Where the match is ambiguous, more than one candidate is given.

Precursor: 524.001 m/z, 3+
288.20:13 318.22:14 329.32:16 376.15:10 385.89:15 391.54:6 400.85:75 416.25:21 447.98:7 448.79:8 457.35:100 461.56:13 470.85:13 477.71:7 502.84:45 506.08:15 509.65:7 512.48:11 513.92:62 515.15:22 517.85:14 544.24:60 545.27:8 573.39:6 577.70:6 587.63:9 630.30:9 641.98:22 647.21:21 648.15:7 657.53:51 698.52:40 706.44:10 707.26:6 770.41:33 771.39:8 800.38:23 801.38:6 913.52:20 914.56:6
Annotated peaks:
- y2, 288.20
- y5(2+), 329.32
- y6(2+), 385.89
- b5(2+), 400.85
- y3, 416.25
- b6(2+), 457.35
- y7(2+), 470.85
- b7(2+), 513.92
- y4, 544.24
- y4 M+1, 545.27
- b8(2+), 577.70
- b4, 630.30
- b9(2+), 641.98
- y5, 657.53
- b10(2+), 698.52
- y6, 770.41
- y6 M+1, 771.39
- b5, 800.38
- b5 M+1, 801.38
- b6, 913.52
- b6 M+1, 914.56
Assignment: (+229.16)-SLSLK(+42.01)LIQQLR
Match probability: 99%
Chemical formula: C68[13C]4H129N18[15N]O19
Cleavages seen: 7 of 10
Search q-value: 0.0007
Protein match: RNA cytidine acetyltransferase (NAT10, Q9H0A0)
Protein positions: 422-432
Precursor neutral mass: 1568.981 Da
Order not shown by the fragments: S1-L4

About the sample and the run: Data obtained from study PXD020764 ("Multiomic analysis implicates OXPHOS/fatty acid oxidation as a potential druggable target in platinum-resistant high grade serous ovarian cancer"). Species of origin: Homo sapiens. The sample: material: cells; health: high grade serous ovarian cancer; extract: acetyl-lysine peptide enrichment (acetylome); multiplexed conditions: cell line pairs (platinum-sensitive and resistant), carboplatin 8 h, 24 h or vehicle, plus bridge channel. Protease: trypsin. Peptides were fragmented with CID and the spectra were recorded on Orbitrap Fusion. Fragment m/z values are accurate only to about 0.5.